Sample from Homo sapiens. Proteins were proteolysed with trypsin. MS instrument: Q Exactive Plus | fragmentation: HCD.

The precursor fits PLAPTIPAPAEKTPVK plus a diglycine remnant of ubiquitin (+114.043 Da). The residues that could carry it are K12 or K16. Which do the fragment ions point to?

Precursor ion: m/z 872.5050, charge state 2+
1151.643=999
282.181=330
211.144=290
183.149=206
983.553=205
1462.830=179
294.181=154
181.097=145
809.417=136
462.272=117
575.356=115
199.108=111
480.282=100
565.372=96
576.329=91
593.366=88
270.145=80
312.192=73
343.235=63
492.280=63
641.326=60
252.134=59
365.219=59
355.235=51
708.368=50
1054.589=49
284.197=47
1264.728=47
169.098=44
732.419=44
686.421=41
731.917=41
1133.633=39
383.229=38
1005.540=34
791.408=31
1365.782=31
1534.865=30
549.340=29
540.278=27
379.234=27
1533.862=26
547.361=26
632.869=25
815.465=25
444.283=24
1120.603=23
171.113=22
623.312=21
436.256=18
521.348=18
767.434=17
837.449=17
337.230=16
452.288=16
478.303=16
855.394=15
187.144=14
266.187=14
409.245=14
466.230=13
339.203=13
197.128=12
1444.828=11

The site of modification is K12; the peptide is PLAPTIPAPAEK[+114.0429]TPVK. The site that agrees with y3 at 343.235 and y4 at 444.283 is K12 and not K16.

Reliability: secure
Assigned peaks: int AP = 169.10, int PT-CO = 171.11, int PT-H2O = 181.10, a2 = 183.15, int PV = 197.13, int PT = 199.11, b2 = 211.14, int APT-H2O = 252.13, int APT = 270.15, b3 = 282.18, int PTI-H2O = 294.18, int PTI = 312.19, y3 = 343.24, b4 = 379.23, int LAPT = 383.23, int PTIP = 409.25, y4 = 444.28, a5 = 452.29, b5-H2O = 462.27, int PAPAE = 466.23, b5 = 480.28, y8++ = 492.28, int PAEK[+114.0429] = 540.28, a6 = 565.37, b6-H2O = 575.36, y10++ = 576.33, b6 = 593.37, y11++ = 632.87, int PAEK[+114.0429]T = 641.33, y5 = 686.42, int PAPAEK[+114.0429] = 708.37, y13++ = 731.92, y13++ isotope = 732.42, y14++ = 767.43, y6 = 815.47, y8 = 983.55, y9 = 1054.59, y10-H2O = 1133.63, y10 = 1151.64, y11 = 1264.73, y12 = 1365.78, y13-H2O = 1444.83, y13 = 1462.83, y14 = 1533.86, y14 isotope = 1534.87